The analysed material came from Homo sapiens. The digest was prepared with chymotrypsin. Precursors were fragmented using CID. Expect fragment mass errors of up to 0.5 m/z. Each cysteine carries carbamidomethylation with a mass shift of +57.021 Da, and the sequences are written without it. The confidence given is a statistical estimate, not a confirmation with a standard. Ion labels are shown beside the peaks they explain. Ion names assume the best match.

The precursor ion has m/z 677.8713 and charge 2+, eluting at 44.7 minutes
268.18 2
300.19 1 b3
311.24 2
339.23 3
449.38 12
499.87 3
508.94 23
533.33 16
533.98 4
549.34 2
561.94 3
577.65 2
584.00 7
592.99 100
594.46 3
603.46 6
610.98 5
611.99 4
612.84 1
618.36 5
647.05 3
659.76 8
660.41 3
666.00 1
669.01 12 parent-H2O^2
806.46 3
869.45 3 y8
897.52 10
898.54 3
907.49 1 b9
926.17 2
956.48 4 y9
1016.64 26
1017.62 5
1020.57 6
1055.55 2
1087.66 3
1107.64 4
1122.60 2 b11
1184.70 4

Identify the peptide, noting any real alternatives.
SLVVSGVQHQSTL, probability 99%